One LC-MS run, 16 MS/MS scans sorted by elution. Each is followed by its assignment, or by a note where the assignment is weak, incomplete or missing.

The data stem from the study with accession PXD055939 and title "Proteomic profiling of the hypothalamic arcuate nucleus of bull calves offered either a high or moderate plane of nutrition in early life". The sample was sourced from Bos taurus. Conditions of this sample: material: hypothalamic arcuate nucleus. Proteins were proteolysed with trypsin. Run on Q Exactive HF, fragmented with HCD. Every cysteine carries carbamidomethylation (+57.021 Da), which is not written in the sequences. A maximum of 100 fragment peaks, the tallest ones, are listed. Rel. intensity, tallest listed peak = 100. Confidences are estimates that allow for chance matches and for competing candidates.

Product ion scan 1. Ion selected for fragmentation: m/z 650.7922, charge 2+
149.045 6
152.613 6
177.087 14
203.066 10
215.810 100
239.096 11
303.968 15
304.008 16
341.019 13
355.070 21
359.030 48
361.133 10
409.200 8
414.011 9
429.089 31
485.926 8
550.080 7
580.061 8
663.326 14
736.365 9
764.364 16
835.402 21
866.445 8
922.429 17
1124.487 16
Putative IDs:
#1 GRGYTQTASSDSA (90%)
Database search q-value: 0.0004
Source protein: Ig-like domain-containing protein (BoLA, F1MZQ5)
Location: 336-348
Protein's organism: Bos taurus
Peak identities: 835.402 b8; 922.429 b9; 764.364 b7; 1124.487 b11; 177.087 y2; 663.326 b6; 361.133 y4-H2O; 736.365 a7; 409.200 b8-H2O²⁺

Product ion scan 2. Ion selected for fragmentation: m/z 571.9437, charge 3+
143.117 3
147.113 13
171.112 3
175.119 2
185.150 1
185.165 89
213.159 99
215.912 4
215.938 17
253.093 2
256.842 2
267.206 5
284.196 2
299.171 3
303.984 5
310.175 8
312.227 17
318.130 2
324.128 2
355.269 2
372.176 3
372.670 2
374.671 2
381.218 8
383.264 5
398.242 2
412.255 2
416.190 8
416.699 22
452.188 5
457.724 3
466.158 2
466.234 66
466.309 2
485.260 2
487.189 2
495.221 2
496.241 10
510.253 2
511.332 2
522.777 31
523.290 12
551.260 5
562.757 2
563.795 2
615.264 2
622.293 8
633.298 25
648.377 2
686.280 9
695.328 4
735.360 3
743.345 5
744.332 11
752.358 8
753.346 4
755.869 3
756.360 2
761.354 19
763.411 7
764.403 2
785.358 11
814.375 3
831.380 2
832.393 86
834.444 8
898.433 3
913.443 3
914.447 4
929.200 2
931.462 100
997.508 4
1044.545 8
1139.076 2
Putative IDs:
#1 IVLGQEQDSYGGGFDK as its M+1 isotope (25%)
#2 HADHSSLTLGSGSSTTR (15%)
Peak identities (first sequence): 213.159 b2; 185.165 a2; 466.234 y4; 147.113 y1; 743.345 y7; 383.264 b4; 372.176 y7²⁺; 398.242 VLGQ internal; 511.332 b5

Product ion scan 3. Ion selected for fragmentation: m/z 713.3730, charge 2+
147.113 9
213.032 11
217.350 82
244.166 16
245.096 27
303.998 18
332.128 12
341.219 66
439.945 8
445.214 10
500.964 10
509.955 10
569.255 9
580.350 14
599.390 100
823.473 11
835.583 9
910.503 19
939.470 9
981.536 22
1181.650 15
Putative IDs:
#1 PM(ox)SLASGSVPAAPPK (80%)
#2 P(ox)MSLASGSVPAAPPK (20%)
Source protein: Microtubule-associated protein 4 (MAP4, P36225)
Location: 687-701
Protein's organism: Bos taurus
Peak identities (first sequence): 341.219 y3; 245.096 b2; 981.536 y11; 910.503 y10; 244.166 y2; 1181.650 y13; 580.350 y6; 332.128 b3; 823.473 y9; 445.214 b4; 147.113 y1

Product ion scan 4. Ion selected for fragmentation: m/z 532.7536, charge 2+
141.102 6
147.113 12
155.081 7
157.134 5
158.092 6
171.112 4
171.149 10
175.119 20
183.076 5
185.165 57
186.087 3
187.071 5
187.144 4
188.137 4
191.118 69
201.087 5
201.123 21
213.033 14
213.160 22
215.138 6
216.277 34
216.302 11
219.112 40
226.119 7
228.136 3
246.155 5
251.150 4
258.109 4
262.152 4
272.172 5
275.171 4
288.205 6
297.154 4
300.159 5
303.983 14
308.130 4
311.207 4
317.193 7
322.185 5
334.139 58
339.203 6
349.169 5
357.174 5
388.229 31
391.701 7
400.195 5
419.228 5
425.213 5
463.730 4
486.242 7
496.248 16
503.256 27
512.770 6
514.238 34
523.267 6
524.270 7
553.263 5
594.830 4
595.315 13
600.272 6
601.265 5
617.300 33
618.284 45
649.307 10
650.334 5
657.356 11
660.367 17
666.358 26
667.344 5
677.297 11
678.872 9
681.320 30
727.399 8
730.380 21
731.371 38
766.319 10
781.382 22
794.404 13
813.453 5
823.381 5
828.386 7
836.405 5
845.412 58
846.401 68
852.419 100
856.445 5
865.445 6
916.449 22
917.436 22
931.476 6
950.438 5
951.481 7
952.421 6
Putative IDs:
#1 FADLN(deam)DAAAR (98%)
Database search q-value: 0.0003
Source protein: Glial fibrillary acidic protein (GFAP, Q28115)
Location: 257-266
Protein's organism: Bos taurus
Peak identities: 191.118 a2; 846.401 y8; 334.139 b3; 618.284 y6; 219.112 b2; 731.371 y7; 388.229 y4; 503.256 y5; 917.436 y9; 175.119 y1; 828.386 y8-H2O; 317.193 y3; 158.092 y1-NH3; 600.272 y6-H2O; 246.155 y2; 258.109 DAA internal

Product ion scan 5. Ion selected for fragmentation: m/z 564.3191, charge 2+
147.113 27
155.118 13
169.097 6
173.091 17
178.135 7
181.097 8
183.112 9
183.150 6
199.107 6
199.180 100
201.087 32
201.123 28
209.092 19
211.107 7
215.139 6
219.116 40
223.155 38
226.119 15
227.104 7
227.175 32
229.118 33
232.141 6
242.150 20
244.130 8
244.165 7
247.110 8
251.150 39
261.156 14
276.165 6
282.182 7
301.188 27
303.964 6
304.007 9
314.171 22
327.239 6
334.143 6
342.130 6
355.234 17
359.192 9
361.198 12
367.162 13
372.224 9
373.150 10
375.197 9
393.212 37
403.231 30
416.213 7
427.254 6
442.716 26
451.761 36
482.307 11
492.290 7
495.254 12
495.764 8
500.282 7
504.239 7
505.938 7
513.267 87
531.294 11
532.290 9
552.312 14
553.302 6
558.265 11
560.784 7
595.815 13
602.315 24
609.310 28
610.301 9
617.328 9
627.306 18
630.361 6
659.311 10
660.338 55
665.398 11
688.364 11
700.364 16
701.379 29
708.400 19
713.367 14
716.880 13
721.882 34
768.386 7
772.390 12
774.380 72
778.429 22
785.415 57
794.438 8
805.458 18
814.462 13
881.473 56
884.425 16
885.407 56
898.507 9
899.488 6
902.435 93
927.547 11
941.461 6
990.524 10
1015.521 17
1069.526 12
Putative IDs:
#1 AELLVTEAPGK (90%)
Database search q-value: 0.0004
Source protein: Basement membrane-specific heparan sulfate proteoglycan core protein (HSPG2, A0AAA9TDR0)
Location: 1761-1771
Protein's organism: Bos taurus
Peak identities: 201.087 b2; 701.379 y7; 147.113 y1; 301.188 y3; 602.315 y6; 314.171 b3; 173.091 a2; 814.462 y8; 927.547 y9; 372.224 y4; 427.254 b4

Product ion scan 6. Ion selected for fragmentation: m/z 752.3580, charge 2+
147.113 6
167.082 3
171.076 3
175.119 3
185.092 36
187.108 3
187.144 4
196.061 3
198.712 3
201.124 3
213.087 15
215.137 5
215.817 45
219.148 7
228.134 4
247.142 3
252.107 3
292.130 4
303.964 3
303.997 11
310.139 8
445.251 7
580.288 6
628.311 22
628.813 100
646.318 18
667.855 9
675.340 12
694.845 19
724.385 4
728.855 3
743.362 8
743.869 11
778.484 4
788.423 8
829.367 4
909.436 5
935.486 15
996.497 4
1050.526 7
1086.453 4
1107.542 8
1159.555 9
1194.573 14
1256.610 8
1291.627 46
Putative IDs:
#1 DPPSGDFLTEGGGVR (99%)
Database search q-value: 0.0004
Source protein: Fibrinogen alpha chain (FGA, P02672)
Location: 24-38
Protein's organism: Bos taurus
Peak identities: 1291.627 y13; 185.092 a2; 694.845 y14²⁺; 646.318 y13²⁺; 935.486 y9; 213.087 b2; 1194.573 y12; 675.340 y7; 1107.542 y11; 310.139 b3; 788.423 y8; 1050.526 y10; 445.251 y5; 215.137 LT internal; 292.130 b3-H2O; 187.144 LT-CO internal; 829.367 b8; 175.119 y1

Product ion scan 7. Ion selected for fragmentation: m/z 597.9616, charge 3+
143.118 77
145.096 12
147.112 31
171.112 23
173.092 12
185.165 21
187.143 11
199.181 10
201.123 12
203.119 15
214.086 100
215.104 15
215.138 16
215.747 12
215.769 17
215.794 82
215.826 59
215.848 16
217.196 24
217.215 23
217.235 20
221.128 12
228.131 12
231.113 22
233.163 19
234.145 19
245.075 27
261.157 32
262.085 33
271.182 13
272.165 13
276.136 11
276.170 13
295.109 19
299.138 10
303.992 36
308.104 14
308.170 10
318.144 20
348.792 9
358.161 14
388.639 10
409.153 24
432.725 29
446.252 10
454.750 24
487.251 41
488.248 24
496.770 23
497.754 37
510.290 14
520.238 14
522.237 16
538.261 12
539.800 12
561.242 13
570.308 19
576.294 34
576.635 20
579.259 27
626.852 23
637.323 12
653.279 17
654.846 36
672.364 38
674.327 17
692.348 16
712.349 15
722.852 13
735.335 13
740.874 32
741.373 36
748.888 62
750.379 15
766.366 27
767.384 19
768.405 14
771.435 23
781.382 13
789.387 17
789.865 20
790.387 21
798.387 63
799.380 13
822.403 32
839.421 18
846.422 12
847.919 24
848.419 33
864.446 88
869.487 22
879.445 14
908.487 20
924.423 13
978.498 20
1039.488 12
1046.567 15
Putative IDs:
#1 FM(ox)DELFKPQELYSK as its M+1 isotope (99%)
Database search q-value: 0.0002
Source protein: Protein OSCP1 (OSCP1, Q29S00)
Location: 51-64
Protein's organism: Bos taurus
Peak identities: 864.446 y7; 748.888 y12²⁺; 576.294 prec-CH4SO³⁺; 822.403 y13²⁺; 147.112 y1; 432.725 y7²⁺; 626.852 y10²⁺; 496.770 y8²⁺; 231.113 b2-CH4SO; 295.109 b2; 767.384 y6; 570.308 y9²⁺; 234.145 y2; 750.379 y6-NH3; 510.290 y4; 735.335 b6-CH4SO; 846.422 y7-H2O

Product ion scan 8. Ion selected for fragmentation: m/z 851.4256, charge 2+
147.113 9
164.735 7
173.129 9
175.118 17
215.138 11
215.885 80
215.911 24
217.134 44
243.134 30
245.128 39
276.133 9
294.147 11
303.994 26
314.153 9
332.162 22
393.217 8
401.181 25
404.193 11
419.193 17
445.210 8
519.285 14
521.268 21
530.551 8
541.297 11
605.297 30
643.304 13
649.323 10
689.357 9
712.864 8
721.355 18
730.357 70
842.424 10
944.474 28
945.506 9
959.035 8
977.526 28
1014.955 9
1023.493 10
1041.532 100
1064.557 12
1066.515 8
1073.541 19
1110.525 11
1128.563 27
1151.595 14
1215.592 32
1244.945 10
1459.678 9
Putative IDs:
#1 IEPFSSPPELPDVM(ox)K (99%)
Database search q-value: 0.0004
Peak identities: 1041.532 y9; 730.357 y13²⁺; 217.134 PF-CO internal; 245.128 PF internal; 1215.592 y11; 605.297 y5; 243.134 b2; 977.526 y9-CH4SO; 944.474 y8; 1128.563 y10; 332.162 PFS internal; 521.268 y9²⁺; 721.355 y13-H2O²⁺; 419.193 PFSS internal; 1151.595 y11-CH4SO; 643.304 b6-H2O; 1064.557 y10-CH4SO; 215.138 a2; 294.147 y2; 541.297 y5-CH4SO; 842.424 prec-H2O²⁺; 649.323 PPELPD internal; 147.113 y1; 393.217 y3

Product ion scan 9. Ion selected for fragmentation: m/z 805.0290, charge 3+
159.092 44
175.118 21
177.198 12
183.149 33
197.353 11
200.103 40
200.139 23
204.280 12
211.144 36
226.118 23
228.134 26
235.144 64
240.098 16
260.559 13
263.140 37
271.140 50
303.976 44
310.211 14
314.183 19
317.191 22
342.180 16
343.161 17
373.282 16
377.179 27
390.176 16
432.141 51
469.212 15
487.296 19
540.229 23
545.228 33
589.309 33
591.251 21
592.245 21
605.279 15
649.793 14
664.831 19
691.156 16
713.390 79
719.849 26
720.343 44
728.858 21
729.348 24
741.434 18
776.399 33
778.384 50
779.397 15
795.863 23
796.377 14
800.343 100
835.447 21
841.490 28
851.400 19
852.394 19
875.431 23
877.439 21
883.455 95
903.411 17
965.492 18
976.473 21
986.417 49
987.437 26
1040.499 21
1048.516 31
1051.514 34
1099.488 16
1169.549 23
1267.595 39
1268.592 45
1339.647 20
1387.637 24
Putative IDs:
#1 YDDRLLTYEEQWPYYDDK as its M+1 isotope (90%)
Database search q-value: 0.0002
Source protein: Zona occludens protein 1 (TJP1, A0AAA9S4Y0)
Location: 1172-1189
Protein's organism: Bos taurus
Peak identities: 800.343 y6; 986.417 y7; 159.092 imm(W); 776.399 b6; 1169.549 b9; 540.229 y4; 877.439 b7; 1040.499 b8; 649.793 b10²⁺

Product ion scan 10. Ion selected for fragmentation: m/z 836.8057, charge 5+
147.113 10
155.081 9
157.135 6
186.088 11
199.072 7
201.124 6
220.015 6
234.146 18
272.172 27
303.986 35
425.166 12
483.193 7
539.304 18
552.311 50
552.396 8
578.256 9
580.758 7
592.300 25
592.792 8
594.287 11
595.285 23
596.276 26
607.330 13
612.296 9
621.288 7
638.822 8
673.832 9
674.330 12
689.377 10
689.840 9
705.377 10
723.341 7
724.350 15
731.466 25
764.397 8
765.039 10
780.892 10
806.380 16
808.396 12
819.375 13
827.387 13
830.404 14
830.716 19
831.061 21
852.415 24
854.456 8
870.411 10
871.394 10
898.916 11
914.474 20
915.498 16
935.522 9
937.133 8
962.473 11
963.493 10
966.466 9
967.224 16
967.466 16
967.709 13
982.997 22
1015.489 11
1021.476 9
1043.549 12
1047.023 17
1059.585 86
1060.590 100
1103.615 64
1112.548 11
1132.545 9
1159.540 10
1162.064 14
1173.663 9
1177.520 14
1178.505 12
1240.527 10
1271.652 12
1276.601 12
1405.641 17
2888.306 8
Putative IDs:
#1 ANEPNNHTEYASIQARPPPVSEDTLTYADLDMVHLNR as its M+1 isotope (60%)
Peak identities: 592.300 y10²⁺; 539.304 y4; 724.350 y12²⁺; 674.330 y11²⁺+i; 186.088 b2; 1112.548 y9; 898.916 b16²⁺; 780.892 y13²⁺; 673.832 y11²⁺

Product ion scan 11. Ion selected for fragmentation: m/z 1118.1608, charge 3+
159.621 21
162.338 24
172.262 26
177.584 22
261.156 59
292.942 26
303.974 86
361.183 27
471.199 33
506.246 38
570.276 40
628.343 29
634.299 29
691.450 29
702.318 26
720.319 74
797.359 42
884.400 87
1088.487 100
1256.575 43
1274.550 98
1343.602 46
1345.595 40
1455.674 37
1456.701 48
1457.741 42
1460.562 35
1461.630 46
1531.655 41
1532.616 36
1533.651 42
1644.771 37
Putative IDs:
#1 SEFDQIDTSNPNCVVIADAGEGFSYQNMNK as its M+2 isotope (90%)
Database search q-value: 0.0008
Source protein: Phospholysine phosphohistidine inorganic pyrophosphate phosphatase (LHPP, Q0VD18)
Location: 108-137
Protein's organism: Bos taurus
Peak identities: 1088.487 y9; 1274.550 y11; 884.400 y7; 720.319 b6; 261.156 y2; 797.359 y6; 1531.655 y14; 1345.595 y12; 570.276 PNCVV internal; 506.246 y4; 634.299 y5; 702.318 b6-H2O

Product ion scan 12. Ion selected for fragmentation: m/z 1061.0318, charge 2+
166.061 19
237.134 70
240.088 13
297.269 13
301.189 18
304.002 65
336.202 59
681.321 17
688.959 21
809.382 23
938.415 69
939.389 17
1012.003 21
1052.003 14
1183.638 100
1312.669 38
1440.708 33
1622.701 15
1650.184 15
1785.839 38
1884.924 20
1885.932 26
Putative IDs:
#1 VHVSEEGAEPEAMLEVLGPK (90%)
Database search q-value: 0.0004
Source protein: Gelsolin (GSN, Q3SX14)
Location: 207-226
Protein's organism: Bos taurus
Peak identities: 1183.638 y11; 237.134 b2; 938.415 b9; 336.202 b3; 1785.839 y17; 1312.669 y12; 1885.932 y18+i; 809.382 b8; 1884.924 y18; 301.189 y3; 681.321 b6

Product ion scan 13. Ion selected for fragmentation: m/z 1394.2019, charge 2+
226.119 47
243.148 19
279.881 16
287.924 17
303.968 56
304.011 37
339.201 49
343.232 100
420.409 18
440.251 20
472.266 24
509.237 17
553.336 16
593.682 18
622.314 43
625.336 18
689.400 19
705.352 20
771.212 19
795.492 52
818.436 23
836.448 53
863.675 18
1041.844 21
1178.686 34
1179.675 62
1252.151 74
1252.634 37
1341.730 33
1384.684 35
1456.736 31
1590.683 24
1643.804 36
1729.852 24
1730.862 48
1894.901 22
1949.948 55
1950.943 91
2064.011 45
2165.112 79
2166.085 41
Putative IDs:
#1 GPEPQITIGYSGEDYPQASPLLEPVK as its M+2 isotope (90%)
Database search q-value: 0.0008
Source protein: Neural cell adhesion molecule L1 (L1CAM, A0A3Q1MLS9)
Location: 935-960
Protein's organism: Bos taurus
Peak identities: 343.232 y3; 1950.943 y18+i; 1949.948 y18; 836.448 b8; 795.492 y7; 339.201 PQI internal; 1730.862 y16+i; 622.314 b6; 1384.684 prec-NH3²⁺; 1178.686 y11; 1341.730 y12; 1456.736 y13; 1590.683 b15-NH3; 1729.852 y16; 472.266 y4; 818.436 b8-H2O; 440.251 PQIT internal; 705.352 b7-H2O; 509.237 b5

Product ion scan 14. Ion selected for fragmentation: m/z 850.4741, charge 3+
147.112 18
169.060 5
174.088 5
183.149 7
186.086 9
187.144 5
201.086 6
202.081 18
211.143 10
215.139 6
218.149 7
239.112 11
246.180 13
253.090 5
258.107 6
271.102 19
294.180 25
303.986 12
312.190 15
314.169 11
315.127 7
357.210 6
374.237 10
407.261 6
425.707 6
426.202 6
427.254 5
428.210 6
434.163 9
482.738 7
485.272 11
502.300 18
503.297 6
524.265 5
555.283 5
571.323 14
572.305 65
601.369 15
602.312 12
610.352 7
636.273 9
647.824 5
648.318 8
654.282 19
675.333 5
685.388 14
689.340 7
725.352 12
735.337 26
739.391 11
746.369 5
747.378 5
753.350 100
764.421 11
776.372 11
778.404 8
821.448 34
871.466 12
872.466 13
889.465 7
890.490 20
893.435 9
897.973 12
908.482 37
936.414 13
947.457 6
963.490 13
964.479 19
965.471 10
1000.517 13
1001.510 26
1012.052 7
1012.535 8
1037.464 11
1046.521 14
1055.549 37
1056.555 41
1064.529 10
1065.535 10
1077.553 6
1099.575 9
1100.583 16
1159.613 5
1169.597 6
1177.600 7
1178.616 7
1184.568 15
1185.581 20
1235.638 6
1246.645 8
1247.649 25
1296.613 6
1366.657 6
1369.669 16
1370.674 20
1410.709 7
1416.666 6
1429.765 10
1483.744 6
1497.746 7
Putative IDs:
#1 AELLVVGSPGPVPQLELSDHHLLK as its M+1 isotope (35%)
Peak identities: 890.490 y16²⁺; 147.112 y1; 314.169 b3; 1429.765 y12; 1012.052 y19²⁺; 201.086 b2; 187.144 y3²⁺; 427.254 b4

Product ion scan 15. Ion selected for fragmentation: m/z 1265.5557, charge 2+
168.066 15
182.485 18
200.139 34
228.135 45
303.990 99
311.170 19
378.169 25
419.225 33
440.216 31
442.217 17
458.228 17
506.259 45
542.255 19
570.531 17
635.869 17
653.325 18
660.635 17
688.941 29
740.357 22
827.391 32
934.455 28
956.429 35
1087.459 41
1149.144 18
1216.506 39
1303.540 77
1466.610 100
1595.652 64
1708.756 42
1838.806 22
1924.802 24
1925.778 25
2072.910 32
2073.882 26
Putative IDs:
#1 NLTEFSELEYSEMESSFSGSQK as its M+1 isotope (99%)
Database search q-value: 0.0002
Source protein: Reticulon (RTN4, F1N405)
Location: 295-316
Protein's organism: Bos taurus
Peak identities: 1466.610 y13; 1303.540 y12; 1595.652 y14; 506.259 y5; 228.135 b2; 1708.756 y15; 1087.459 y10; 1216.506 y11; 956.429 y9; 200.139 a2; 419.225 y4; 827.391 y8; 440.216 b4-H2O; 934.455 b8; 1924.802 y17; 740.357 y7; 311.170 b3-H2O; 653.325 y6; 458.228 b4

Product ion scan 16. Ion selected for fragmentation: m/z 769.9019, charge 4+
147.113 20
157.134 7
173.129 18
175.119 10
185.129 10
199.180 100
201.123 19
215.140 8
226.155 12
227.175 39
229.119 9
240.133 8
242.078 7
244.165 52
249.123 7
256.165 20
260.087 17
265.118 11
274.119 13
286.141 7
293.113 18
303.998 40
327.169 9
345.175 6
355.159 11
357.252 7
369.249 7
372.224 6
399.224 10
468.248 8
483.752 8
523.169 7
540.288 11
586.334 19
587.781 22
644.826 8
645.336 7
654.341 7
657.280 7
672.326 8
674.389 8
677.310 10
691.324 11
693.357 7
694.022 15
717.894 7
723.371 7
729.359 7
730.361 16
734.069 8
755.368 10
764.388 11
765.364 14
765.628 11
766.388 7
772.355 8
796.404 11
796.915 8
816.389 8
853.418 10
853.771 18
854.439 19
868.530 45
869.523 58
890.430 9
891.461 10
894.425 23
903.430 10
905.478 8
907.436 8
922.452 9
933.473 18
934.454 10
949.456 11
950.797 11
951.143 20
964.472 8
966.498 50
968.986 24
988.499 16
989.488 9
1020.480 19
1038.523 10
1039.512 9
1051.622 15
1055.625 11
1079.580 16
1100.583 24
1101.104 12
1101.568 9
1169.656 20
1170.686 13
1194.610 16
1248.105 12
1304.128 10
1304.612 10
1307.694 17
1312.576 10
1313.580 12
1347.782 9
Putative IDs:
#1 IALN(deam)VAGKGDSLASWDGILDLPEQNTIHK (75%)
#2 IALNVAGKGDSLASWDGILDLPEQNTIHK as its M+1 isotope (15%)
Source protein: TBC1 domain family member 23 (TBC1D23, A0AAA9SG84)
Location: 121-149
Protein's organism: Bos taurus
Peak identities (first sequence): 966.498 y8; 968.986 y17²⁺; 147.113 y1; 933.473 y16²⁺; 1307.694 y11; 1079.580 y9; 988.499 y28³⁺; 1194.610 y10; 540.288 y9²⁺; 949.456 y8-NH3; 185.129 b2; 796.915 y14²⁺; 483.752 y8²⁺; 645.336 y11-H2O²⁺; 723.371 y6-NH3; 157.134 a2; 654.341 y11²⁺